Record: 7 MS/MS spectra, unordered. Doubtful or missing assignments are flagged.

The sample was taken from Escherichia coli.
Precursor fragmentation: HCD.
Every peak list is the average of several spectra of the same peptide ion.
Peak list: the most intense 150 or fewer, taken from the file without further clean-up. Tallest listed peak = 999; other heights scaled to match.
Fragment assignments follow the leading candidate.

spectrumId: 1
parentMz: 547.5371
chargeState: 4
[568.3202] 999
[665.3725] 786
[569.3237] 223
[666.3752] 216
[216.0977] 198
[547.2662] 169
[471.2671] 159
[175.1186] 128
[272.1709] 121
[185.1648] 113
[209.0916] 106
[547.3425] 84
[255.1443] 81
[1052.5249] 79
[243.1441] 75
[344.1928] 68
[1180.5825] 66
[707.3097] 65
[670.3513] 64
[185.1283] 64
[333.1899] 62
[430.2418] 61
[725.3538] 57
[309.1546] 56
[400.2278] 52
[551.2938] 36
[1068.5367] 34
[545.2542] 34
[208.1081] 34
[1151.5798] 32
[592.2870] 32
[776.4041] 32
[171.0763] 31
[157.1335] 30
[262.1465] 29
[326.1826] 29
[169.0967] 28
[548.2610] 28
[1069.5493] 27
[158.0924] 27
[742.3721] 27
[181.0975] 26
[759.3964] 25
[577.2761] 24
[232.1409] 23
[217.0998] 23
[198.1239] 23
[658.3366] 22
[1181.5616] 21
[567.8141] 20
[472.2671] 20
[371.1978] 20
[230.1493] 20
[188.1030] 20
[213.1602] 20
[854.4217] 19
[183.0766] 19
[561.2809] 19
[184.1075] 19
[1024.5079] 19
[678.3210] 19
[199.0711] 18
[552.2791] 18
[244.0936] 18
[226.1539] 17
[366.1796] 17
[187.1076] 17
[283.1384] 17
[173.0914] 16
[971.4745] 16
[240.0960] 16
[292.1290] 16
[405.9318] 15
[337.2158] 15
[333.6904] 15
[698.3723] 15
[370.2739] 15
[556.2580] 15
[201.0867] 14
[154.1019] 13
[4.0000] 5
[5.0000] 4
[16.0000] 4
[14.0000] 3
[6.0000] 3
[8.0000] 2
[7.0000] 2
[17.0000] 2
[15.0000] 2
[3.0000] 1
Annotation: 175.1186 is y1 +R, 272.1709 is y2 +P, 400.2278 is y3 +Q, 471.2671 is y4 +A, 568.3202 is y5 +P, 665.3725 is y6 +P, 333.1899 is y6++, 759.3964 is y14++, 216.0977 is b2 +TN, 344.1928 is b3 +K, 670.3513 is b6 +PQT, 158.0924 is y1-NH3, 255.1443 is y2-NH3, 776.4041 is y7-NH3, 199.0711 is b2-NH3, 326.1826 is b3-H2O, 551.2938 is b5-H2O, 552.2791 is b5-NH3, 188.1030 is a2, 169.0967 is int(PA), 226.1539 is int(KP), 243.1441 is int(NK), 217.0998 is b2 13C, 333.6904 is y6++ 13C, 472.2671 is y4 13C, 569.3237 is y5 13C, 666.3752 is y6 13C
ID: TNKPQTPSRPASEQPPAQPR
Estimated probability: 99%

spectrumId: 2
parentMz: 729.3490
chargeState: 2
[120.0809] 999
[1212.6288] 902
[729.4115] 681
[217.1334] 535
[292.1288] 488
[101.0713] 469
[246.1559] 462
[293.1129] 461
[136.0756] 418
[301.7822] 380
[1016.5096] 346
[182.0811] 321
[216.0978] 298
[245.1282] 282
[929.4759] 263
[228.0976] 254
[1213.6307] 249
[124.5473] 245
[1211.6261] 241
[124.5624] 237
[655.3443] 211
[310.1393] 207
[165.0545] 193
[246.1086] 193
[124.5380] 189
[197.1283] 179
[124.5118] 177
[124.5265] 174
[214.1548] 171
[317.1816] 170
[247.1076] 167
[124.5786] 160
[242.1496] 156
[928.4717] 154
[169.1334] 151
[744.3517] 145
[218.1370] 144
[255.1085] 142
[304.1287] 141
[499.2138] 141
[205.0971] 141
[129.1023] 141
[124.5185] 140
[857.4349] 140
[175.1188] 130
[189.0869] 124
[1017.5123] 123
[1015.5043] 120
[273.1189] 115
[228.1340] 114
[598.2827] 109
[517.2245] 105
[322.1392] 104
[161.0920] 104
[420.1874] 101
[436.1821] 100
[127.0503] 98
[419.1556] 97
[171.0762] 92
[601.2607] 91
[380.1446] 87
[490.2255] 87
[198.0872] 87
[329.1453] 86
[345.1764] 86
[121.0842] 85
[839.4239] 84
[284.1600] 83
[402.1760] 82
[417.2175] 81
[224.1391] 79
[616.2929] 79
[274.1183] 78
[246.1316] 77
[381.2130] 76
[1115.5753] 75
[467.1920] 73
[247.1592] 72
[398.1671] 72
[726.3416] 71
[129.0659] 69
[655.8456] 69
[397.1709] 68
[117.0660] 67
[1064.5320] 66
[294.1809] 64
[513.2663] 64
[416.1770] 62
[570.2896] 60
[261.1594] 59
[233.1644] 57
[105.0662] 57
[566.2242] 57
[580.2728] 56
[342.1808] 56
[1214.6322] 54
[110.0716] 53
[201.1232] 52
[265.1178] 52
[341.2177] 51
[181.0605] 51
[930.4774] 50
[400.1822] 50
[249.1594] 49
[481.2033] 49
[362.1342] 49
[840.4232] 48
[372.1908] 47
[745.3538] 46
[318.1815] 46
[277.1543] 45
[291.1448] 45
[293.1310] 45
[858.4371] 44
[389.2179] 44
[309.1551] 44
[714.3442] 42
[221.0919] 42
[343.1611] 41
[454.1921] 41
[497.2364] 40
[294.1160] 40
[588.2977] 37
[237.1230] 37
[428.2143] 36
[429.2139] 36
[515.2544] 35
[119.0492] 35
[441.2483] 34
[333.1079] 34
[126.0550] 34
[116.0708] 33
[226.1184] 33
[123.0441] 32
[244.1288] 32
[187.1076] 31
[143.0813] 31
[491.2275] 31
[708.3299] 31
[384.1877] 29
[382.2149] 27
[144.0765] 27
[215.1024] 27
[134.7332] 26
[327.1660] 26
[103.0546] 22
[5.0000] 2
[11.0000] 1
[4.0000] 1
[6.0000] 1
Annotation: 182.0811 is y1 +Y, 310.1393 is y2 +Q, 397.1709 is y3 +S, 454.1921 is y4 +G, 601.2607 is y5 +F, 714.3442 is y6 +L, 189.0869 is b2 +TS, 246.1086 is b3 +G, 345.1764 is b4 +V, 517.2245 is b6 +GD, 616.2929 is b7 +V, 744.3517 is b8 +Q, 857.4349 is b9 +L, 292.1288 is y2-H2O, 293.1129 is y2-NH3, 380.1446 is y3-NH3, 436.1821 is y4-H2O, 171.0762 is b2-H2O, 228.0976 is b3-H2O, 327.1660 is b4-H2O, 384.1877 is b5-H2O, 499.2138 is b6-H2O, 598.2827 is b7-H2O, 726.3416 is b8-H2O, 839.4239 is b9-H2O, 161.0920 is a2, 317.1816 is a4, 588.2977 is a7, 226.1184 is int(SGV-H2O), 244.1288 is int(SGV), 255.1085 is int(GSQ-H2O), 273.1189 is int(GSQ), 318.1815 is int(LFG), 329.1453 is int(GVGD), 341.2177 is int(VQL), 343.1611 is int(DVQ), 389.2179 is int(QLF), 400.1822 is int(GDVQ), 420.1874 is int(FGSQ), 101.0713 is immonium Q, 120.0809 is immonium F, 136.0756 is immonium Y, 121.0842 is immonium F 13C, 293.1310 is y2-H2O 13C, 294.1160 is y2-NH3 13C, 745.3538 is b8 13C, 840.4232 is b9-H2O 13C, 858.4371 is b9 13C
ID: TSGVGDVQLFGSQY
Estimated probability: 99%

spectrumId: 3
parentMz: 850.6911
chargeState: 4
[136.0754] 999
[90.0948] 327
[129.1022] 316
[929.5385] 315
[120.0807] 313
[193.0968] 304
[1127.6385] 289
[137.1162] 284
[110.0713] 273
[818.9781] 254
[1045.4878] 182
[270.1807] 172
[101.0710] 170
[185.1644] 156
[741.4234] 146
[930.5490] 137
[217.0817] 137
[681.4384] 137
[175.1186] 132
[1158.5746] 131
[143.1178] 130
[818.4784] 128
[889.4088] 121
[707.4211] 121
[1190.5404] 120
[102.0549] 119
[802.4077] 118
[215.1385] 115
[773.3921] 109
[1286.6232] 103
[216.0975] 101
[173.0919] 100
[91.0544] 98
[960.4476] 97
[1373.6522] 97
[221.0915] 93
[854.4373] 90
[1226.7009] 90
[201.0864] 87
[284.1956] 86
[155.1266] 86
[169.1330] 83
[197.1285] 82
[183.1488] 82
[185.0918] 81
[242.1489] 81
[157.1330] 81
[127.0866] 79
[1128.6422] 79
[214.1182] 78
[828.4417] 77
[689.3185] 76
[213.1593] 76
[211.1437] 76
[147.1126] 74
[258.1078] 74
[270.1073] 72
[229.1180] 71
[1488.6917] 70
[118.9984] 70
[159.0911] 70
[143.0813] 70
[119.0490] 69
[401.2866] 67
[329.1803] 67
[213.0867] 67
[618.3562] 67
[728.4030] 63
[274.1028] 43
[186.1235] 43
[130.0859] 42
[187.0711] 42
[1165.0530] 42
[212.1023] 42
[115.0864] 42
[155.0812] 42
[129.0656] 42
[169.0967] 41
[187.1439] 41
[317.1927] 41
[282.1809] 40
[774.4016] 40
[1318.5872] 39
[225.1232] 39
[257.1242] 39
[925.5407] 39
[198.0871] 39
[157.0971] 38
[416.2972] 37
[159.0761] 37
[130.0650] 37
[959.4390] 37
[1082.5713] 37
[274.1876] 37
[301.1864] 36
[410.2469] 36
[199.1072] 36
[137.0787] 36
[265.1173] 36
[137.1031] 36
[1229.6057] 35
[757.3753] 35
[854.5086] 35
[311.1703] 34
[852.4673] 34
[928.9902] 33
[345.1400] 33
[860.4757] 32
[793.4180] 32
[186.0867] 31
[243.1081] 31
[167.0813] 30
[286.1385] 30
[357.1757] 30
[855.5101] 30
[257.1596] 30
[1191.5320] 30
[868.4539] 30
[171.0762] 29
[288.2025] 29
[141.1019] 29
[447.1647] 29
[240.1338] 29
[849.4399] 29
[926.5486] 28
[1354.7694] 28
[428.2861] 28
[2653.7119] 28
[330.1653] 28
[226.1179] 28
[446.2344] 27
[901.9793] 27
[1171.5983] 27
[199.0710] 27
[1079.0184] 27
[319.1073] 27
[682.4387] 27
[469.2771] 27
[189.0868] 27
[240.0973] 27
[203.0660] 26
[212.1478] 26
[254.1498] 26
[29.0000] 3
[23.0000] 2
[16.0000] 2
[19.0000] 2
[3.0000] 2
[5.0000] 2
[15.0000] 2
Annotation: 147.1126 is y1 +K, 416.2972 is y3 +RI, 618.3562 is y5 +SD, 860.4757 is y7 +EL, 1127.6385 is y10 +GPI, 1226.7009 is y11 +V, 1354.7694 is y12 +Q, 793.4180 is y14++ +CQ, 928.9902 is y17++ +AIS, 159.0761 is b2 +TG, 216.0975 is b3 +G, 329.1803 is b4 +I, 741.4234 is b9, 854.5086 is b10 +L, 925.5407 is b11 +A, 129.1022 is y1-H2O, 130.0859 is y1-NH3, 257.1596 is y4-H2O++, 198.0871 is b3-H2O, 311.1703 is b4-H2O, 301.1864 is a4, 101.0710 is immonium Q, 102.0549 is immonium E, 855.5101 is b10 13C, 926.5486 is b11 13C, 1128.6422 is y10 13C
ID: TGGIKGGLGLAEDTSDAAISCQQVGPIELSDRIK
Estimated probability: 90%

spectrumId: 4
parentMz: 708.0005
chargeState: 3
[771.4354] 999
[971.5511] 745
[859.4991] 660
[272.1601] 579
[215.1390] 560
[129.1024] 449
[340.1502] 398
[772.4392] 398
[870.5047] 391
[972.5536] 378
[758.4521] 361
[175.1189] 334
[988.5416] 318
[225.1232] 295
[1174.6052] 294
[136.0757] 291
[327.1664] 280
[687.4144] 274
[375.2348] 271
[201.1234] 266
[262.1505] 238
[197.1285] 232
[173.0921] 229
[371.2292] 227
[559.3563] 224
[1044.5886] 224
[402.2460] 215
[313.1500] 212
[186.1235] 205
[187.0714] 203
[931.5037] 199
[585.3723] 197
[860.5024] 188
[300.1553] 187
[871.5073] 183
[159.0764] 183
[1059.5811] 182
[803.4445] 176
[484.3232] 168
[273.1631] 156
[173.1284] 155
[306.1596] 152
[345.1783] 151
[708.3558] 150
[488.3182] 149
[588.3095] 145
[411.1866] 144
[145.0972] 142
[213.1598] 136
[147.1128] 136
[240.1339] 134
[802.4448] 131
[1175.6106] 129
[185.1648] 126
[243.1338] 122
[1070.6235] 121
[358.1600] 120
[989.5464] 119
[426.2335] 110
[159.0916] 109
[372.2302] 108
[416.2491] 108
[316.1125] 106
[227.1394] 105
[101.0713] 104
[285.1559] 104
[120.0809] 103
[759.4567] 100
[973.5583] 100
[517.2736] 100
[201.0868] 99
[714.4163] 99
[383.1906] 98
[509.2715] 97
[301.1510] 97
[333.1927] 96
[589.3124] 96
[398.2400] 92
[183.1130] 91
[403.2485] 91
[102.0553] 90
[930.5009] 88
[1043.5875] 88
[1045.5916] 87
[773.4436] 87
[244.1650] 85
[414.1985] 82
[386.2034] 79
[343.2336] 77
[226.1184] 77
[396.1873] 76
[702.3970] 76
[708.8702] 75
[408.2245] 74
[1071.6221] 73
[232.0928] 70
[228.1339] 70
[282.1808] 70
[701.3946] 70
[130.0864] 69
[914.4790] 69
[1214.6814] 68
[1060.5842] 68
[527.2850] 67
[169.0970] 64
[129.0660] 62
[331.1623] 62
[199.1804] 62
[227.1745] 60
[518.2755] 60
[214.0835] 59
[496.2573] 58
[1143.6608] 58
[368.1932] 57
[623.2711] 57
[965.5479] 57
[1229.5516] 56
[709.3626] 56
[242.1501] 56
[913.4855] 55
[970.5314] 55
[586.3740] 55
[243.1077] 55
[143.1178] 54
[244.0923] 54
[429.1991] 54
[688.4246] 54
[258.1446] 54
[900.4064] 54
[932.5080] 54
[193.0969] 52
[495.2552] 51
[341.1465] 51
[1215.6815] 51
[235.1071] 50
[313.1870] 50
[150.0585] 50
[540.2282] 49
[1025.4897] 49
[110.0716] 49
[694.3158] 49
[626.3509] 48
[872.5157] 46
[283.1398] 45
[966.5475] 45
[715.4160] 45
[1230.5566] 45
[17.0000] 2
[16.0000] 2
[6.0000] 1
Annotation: 175.1189 is y1 +R, 306.1596 is y2 +M, 900.4064 is y8, 173.0921 is b2 +TA, 272.1601 is b3 +V, 386.2034 is b4 +N, 368.1932 is b4-H2O, 145.0972 is a2, 244.1650 is a3, 110.0716 is immonium H, 136.0757 is immonium Y, 273.1631 is b3 13C
ID: TAVNVIGYTDSTGGHDLN[+0.9840]MR
Estimated probability: 85%

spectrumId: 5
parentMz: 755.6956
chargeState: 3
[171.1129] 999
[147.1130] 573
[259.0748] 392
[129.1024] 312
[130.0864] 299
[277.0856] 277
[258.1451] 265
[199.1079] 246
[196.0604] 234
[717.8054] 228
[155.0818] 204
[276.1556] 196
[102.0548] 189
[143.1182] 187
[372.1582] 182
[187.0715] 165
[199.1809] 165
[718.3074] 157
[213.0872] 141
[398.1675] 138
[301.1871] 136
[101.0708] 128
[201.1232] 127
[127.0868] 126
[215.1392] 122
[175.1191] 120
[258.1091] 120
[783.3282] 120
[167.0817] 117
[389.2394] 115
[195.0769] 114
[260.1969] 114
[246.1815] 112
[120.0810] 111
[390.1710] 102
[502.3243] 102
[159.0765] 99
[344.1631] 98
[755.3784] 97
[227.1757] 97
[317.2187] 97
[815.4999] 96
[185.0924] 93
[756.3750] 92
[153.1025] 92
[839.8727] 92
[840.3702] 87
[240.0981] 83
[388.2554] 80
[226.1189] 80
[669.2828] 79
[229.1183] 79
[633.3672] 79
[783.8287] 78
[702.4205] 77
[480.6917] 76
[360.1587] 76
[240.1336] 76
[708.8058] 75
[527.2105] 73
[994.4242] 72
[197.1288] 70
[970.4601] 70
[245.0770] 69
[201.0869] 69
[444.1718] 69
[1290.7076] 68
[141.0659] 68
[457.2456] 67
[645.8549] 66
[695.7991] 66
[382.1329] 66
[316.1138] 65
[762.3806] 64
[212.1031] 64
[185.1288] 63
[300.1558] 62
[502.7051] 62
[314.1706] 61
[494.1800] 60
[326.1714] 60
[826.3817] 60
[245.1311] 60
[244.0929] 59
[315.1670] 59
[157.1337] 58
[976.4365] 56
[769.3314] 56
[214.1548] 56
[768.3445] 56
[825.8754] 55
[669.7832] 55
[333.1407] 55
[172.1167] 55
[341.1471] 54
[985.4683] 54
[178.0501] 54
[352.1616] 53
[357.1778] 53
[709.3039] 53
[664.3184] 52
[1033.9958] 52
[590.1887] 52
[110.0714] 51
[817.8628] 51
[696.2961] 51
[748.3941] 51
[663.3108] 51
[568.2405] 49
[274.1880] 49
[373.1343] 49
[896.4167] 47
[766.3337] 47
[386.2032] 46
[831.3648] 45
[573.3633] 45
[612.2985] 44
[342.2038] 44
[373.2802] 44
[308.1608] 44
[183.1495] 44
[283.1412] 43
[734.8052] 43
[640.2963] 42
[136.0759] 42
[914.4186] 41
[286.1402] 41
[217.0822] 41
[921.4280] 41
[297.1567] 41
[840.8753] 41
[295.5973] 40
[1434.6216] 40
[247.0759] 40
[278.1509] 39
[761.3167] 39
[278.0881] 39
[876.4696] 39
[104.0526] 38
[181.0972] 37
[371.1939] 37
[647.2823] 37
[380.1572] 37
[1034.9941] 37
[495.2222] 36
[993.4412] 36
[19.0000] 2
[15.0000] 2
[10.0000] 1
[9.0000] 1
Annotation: 147.1130 is y1 +K, 276.1556 is y2 +E, 389.2394 is y3 +I, 502.3243 is y4 +L, 633.3672 is y5 +M, 970.4601 is y8 +AID[+37.9559], 921.4280 is y16++, 985.4683 is y18++ +GA, 1033.9958 is y19++ +P, 199.1079 is b2 +TP, 129.1024 is y1-H2O, 130.0864 is y1-NH3, 258.1451 is y2-H2O, 768.3445 is y6-H2O, 762.3806 is y13-NH3++, 181.0972 is b2-H2O, 278.1509 is b3-H2O, 171.1129 is a2, 226.1189 is int(PGA), 244.0929 is int(AGD), 283.1412 is int(PGAG), 300.1558 is int(DAI), 371.1939 is int(EIQ), 373.1343 is int(AGDE), 398.1675 is int(PGAGD), 495.2222 is int(PPGAGD), 527.2105 is int(PGAGDE), 101.0708 is immonium Q, 102.0548 is immonium E, 104.0526 is immonium M, 172.1167 is a2 13C
ID: TPPGAGDEIQLTDAIDMLIEK with a potassium ion in place of a proton (+37.956 Da) (unlocalised)
Estimated probability: 90%

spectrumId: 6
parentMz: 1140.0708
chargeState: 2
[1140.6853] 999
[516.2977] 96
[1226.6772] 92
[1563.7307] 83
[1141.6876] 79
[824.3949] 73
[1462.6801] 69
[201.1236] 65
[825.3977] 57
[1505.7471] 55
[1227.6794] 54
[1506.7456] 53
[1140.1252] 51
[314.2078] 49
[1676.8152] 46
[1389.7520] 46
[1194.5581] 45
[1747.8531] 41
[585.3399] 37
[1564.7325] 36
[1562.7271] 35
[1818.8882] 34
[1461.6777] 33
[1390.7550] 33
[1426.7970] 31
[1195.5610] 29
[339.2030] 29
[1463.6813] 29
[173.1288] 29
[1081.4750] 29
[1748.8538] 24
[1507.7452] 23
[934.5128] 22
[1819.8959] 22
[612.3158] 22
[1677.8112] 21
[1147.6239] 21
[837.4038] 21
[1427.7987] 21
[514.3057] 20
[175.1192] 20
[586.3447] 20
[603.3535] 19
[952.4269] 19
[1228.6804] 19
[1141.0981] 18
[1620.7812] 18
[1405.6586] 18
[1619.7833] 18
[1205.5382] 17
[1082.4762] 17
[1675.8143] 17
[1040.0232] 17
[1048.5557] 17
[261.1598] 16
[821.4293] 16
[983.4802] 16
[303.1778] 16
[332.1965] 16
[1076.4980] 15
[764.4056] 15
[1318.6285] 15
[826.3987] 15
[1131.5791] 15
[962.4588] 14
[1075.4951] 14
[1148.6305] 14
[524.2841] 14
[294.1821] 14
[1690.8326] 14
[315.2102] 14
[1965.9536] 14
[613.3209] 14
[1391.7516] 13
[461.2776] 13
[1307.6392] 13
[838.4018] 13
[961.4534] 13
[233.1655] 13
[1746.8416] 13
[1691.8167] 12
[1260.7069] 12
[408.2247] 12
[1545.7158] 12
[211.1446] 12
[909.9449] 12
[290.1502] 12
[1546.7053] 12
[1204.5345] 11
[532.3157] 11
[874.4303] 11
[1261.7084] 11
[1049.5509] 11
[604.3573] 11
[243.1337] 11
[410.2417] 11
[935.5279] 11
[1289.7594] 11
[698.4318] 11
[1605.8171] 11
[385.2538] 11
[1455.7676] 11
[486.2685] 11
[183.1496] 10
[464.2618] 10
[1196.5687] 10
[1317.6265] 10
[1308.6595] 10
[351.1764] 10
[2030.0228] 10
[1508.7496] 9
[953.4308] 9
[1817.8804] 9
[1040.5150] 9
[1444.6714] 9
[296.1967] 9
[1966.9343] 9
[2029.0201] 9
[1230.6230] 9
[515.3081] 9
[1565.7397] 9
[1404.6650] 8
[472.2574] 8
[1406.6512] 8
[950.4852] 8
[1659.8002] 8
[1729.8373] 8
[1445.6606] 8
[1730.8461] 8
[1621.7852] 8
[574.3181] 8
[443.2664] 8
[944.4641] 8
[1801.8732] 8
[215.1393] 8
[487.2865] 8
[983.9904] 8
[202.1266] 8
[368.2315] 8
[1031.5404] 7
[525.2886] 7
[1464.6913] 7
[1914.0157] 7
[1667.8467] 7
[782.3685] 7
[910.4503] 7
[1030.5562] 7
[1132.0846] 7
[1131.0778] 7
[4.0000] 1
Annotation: 294.1821 is y2 +FK, 408.2247 is y3 +N, 612.3158 is y5 +GF, 824.3949 is y7 +PD, 961.4534 is y8 +H, 1076.4980 is y9 +N[+0.9840], 1205.5382 is y10 +E, 1318.6285 is y11 +L, 1405.6586 is y12 +S, 1462.6801 is y13 +G, 1563.7307 is y14 +T, 782.3685 is y14++, 1676.8152 is y15 +L, 1747.8531 is y16 +A, 874.4303 is y16++, 1818.8882 is y17 +A, 909.9449 is y17++, 1965.9536 is y18 +F, 983.4802 is y18++, 1040.0232 is y19++ +L, 201.1236 is b2 +TV, 314.2078 is b3 +L, 461.2776 is b4 +F, 532.3157 is b5 +A, 603.3535 is b6 +A, 1455.7676 is b14, 1667.8467 is b16 +PD, 1444.6714 is y13-H2O, 1545.7158 is y14-H2O, 1659.8002 is y15-NH3, 1729.8373 is y16-H2O, 1801.8732 is y17-NH3, 296.1967 is b3-H2O, 443.2664 is b4-H2O, 514.3057 is b5-H2O, 585.3399 is b6-H2O, 698.4318 is b7-H2O, 173.1288 is a2, 1131.0778 is parent-H2O++, 1131.5791 is parent-NH3++, 215.1393 is int(LT), 233.1655 is int(LF-CO), 243.1337 is int(LE), 261.1598 is int(LF), 290.1502 is int(FAA), 332.1965 is int(LFA), 202.1266 is b2 13C, 315.2102 is b3 13C, 515.3081 is b5-H2O 13C, 586.3447 is b6-H2O 13C, 604.3573 is b6 13C, 613.3209 is y5 13C, 825.3977 is y7 13C, 826.3987 is y7 13C2, 910.4503 is y17++ 13C, 962.4588 is y8 13C, 983.9904 is y18++ 13C, 1040.5150 is y19++ 13C, 1132.0846 is parent-NH3++ 13C, 1406.6512 is y12 13C, 1445.6606 is y13-H2O 13C, 1463.6813 is y13 13C, 1464.6913 is y13 13C2, 1546.7053 is y14-H2O 13C, 1564.7325 is y14 13C, 1565.7397 is y14 13C2, 1677.8112 is y15 13C, 1730.8461 is y16-H2O 13C, 1748.8538 is y16 13C, 1819.8959 is y17 13C, 1966.9343 is y18 13C
ID: TVLFAALTGSLEN[+0.9840]HPDGFNFK
Estimated probability: 99%

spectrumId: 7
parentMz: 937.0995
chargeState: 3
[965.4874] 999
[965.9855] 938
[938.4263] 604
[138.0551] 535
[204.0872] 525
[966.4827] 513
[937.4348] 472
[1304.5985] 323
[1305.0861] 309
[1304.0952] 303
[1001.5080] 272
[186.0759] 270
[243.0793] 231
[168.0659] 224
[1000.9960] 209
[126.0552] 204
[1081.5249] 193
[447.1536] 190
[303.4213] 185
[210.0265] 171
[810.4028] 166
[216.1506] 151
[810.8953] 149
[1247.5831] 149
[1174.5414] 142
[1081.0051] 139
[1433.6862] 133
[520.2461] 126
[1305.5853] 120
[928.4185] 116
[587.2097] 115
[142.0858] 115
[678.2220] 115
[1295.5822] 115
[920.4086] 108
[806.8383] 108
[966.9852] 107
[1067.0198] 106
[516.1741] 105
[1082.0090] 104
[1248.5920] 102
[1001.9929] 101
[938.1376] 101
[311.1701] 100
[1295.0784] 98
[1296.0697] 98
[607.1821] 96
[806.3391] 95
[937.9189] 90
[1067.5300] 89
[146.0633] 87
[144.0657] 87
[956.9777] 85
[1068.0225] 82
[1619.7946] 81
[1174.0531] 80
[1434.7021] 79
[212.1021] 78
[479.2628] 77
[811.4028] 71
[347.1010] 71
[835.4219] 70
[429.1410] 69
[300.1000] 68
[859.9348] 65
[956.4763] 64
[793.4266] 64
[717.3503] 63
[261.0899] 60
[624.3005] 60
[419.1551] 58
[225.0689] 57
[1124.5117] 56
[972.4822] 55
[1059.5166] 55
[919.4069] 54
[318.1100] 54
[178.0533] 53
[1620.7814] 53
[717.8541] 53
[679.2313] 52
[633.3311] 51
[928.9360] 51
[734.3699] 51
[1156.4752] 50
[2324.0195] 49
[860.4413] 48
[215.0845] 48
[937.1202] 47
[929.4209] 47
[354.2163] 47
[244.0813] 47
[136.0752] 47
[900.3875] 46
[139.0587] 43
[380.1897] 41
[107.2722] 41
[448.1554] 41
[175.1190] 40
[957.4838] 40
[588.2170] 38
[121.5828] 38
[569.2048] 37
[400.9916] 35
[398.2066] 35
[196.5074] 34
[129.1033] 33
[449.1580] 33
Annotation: 175.1190 is y1 +R, 520.2461 is y6, 633.3311 is y7 +I, 734.3699 is y8 +T, 835.4219 is y9 +T, 972.4822 is y10 +H, 1059.5166 is y11 +S, 1247.5831 is y13 +ST, 624.3005 is y13++, 1433.6862 is y15 +SV, 717.3503 is y15++, 1619.7946 is y17 +SV, 810.4028 is y17++, 859.9348 is y18++ +V, 965.4874 is y20++ +PN, 1000.9960 is y21++ +A, 1081.0051 is y22++ +C[+57.0215], 1174.0531 is y24++ +GE, 919.4069 is b18++, 956.4763 is y20-H2O++, 956.9777 is y20-NH3++, 311.1701 is int(PNV), 347.1010 is int(GEC[+57.0215]), 398.2066 is int(PNVS), 717.8541 is y15++ 13C, 810.8953 is y17++ 13C, 811.4028 is y17++ 13C2, 860.4413 is y18++ 13C, 957.4838 is y20-NH3++ 13C, 965.9855 is y20++ 13C, 966.4827 is y20++ 13C2, 966.9852 is y20++ 13C3, 1001.5080 is y21++ 13C, 1001.9929 is y21++ 13C2, 1081.5249 is y22++ 13C, 1082.0090 is y22++ 13C2, 1174.5414 is y24++ 13C, 1248.5920 is y13 13C, 1434.7021 is y15 13C, 1620.7814 is y17 13C
ID: SR[+0.9840]MSGEC[+57.0215]APNVSVSVSTSHTTISGGGSR
Estimated probability: 80%
Also possible: SRMSGEC[+57.0215]APN[+0.9840]VSVSVSTSHTTISGGGSR (confidence 15%)
The fragments leave the site open.